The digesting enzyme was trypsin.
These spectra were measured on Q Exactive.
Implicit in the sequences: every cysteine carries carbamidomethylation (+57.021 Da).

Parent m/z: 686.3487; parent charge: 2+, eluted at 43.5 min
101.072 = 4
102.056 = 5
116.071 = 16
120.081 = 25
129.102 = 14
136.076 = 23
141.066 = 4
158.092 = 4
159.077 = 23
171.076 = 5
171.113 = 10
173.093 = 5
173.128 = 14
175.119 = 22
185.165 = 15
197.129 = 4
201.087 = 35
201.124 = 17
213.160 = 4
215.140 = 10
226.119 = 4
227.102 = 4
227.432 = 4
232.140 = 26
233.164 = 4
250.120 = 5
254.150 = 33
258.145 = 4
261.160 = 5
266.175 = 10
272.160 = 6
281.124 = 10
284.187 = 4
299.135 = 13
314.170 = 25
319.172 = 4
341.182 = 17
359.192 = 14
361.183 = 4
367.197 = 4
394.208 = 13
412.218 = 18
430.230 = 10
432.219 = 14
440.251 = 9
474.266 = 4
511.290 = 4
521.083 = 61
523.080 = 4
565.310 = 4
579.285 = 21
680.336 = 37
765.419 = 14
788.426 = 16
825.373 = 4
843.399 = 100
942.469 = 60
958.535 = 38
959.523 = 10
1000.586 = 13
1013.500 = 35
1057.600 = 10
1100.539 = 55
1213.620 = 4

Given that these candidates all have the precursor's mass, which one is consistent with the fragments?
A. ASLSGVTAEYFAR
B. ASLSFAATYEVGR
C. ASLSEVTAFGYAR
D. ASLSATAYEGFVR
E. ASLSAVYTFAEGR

Option E: ASLSAVYTFAEGR.

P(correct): 99%
Fragment annotation: 175.119 (y(1)) | 232.140 (y(2)) | 361.183 (y(3)) | 432.219 (y(4)) | 579.285 (y(5)) | 680.336 (y(6)) | 843.399 (y(7)) | 942.469 (y(8)) | 1013.500 (y(9)) | 1100.539 (y(10)) | 1213.620 (y(11)) | 159.077 (b(2)) | 272.160 (b(3)) | 359.192 (b(4)) | 430.230 (b(5)) | 158.092 (y(1)-NH3) | 141.066 (b(2)-H2O) | 254.150 (b(3)-H2O) | 341.182 (b(4)-H2O) | 412.218 (b(5)-H2O) | 511.290 (b(6)-H2O) | 171.113 (internal-AV) | 173.093 (internal-AE-CO) | 173.128 (internal-SL-CO) | 201.087 (internal-AE) | 201.124 (internal-SL) | 258.145 (internal-SAV) | 102.056 (imm E) | 120.081 (imm F) | 136.076 (imm Y)